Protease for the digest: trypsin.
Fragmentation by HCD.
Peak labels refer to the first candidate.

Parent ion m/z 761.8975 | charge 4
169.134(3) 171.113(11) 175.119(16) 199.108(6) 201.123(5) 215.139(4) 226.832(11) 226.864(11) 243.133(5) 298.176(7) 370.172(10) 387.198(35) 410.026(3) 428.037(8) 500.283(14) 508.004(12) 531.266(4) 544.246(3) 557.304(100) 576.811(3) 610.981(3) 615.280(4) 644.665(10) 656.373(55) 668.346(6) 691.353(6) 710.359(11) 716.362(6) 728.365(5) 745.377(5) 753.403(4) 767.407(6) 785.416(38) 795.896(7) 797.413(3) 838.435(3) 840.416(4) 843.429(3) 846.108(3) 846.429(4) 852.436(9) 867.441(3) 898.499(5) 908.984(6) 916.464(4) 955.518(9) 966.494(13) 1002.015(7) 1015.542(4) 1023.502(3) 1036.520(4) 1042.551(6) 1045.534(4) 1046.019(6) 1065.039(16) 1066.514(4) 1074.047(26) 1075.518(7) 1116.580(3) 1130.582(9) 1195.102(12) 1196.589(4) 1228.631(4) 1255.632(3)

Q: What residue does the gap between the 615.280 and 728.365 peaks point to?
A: The gap amounts to 113.085; the matching residue is leucine or isoleucine (L/I) at residue mass 113.084.

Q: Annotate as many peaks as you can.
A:
| m/z | ion |
|---|---|
| 171.113 | a2 |
| 175.119 | y1 |
| 199.108 | b2 |
| 215.139 | int TL |
| 243.133 | int LE |
| 298.176 | b3 |
| 370.172 | y3-NH3 |
| 387.198 | y3 |
| 500.283 | y4 |
| 544.246 | b5 |
| 557.304 | y5 |
| 615.280 | b6 |
| 644.665 | b17+++ |
| 656.373 | y6 |
| 668.346 | b18+++ |
| 710.359 | b7-H2O |
| 716.362 | b20+++ |
| 728.365 | b7 |
| 745.377 | b13++ |
| 767.407 | y7-H2O |
| 785.416 | y7 |
| 795.896 | b14++ |
| 838.435 | y16-NH3++ |
| 843.429 | b15-H2O++ |
| 852.436 | b15++ |
| 898.499 | y8 |
| 908.984 | b16++ |
| 916.464 | y25+++ |
| 955.518 | y9 |
| 966.494 | b17++ |
| 1002.015 | b18++ |
| 1036.520 | b19-H2O++ |
| 1042.551 | y10 |
| 1045.534 | b19++ |
| 1065.039 | b20-H2O++ |
| 1074.047 | b20++ |
| 1130.582 | b21++ |
| 1195.102 | b22++ |
| 1255.632 | b11 |

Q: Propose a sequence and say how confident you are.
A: TPVMDALWANRPHTLIDASGLEVGLPDR
Probability correct: 99%

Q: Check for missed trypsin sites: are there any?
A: Missed sites: 0.

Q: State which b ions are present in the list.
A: b2, b3, b5, b6, b7, b11, b13, b14, b15, b16, b17, b18, b19, b20, b21 and b22.